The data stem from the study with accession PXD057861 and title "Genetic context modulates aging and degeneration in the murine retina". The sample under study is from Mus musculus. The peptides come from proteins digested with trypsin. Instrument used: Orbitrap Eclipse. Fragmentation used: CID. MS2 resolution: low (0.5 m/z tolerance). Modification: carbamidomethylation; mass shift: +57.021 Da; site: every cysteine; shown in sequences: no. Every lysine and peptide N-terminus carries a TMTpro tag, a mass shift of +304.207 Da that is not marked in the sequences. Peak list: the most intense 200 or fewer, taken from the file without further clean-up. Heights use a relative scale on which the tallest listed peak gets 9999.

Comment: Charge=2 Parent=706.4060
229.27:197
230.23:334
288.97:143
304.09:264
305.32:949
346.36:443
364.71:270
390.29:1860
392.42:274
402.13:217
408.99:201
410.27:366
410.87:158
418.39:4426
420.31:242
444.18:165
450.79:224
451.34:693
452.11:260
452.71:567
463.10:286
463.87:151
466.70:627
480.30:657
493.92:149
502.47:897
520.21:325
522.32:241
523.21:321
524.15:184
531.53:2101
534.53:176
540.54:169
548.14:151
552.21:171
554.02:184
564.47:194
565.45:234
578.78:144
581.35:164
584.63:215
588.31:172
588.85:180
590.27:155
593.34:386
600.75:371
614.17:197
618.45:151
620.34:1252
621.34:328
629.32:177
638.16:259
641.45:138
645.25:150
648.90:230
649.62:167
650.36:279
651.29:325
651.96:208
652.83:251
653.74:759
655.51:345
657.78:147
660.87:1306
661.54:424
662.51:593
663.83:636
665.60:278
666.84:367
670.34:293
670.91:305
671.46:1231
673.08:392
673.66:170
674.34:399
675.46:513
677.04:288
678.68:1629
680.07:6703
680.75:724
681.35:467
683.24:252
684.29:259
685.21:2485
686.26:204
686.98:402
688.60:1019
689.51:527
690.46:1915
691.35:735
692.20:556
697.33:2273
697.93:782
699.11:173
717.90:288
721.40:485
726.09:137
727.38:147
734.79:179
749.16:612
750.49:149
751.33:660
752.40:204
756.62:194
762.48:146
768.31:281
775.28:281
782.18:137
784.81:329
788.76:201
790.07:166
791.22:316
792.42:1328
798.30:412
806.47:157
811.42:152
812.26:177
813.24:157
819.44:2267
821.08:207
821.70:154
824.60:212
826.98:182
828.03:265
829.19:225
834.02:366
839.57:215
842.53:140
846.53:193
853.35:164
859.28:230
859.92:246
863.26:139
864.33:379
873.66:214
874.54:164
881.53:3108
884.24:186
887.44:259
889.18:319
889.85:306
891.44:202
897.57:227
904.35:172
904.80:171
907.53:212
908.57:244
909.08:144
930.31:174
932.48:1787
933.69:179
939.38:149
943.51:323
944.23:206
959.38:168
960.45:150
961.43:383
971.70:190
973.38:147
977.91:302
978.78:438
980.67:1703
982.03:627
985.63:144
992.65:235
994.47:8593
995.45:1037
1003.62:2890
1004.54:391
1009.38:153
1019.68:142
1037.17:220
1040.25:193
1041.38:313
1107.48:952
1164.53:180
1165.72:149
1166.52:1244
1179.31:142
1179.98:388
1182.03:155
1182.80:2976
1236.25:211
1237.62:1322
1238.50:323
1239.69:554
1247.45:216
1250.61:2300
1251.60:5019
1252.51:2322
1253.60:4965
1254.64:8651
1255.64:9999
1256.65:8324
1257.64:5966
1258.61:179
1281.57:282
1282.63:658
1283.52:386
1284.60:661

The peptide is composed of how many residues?
Its length is 9 residues.

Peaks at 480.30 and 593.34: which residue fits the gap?
It works out to 113.04, which fits leucine or isoleucine (L/I) (residue mass 113.08).

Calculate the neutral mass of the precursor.
By the relation M = (m/z − 1.00728) × 2, M is 1410.797 Da.

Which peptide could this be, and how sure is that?
IICQIAYAR - confident, 99%

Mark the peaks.
y4 at 480.30 | y5 at 593.34 | y6 at 721.40 | y7 at 881.53 | y8 at 994.47 | b1 at 418.39 | b2 at 531.53 | b4 at 819.44 | b5 at 932.48 | b6 at 1003.62 | b7 at 1166.52 | b8 at 1237.62 | a1 at 390.29 | precursor-H2O++ at 697.33 | y8 iso1 at 995.45 | b6 iso1 at 1004.54 | b8 iso1 at 1238.50

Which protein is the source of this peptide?
Large ribosomal subunit protein uL18 (Rpl5, P47962), residues 60 to 68.

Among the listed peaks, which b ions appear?
b1, b2, b4, b5, b6, b7 and b8.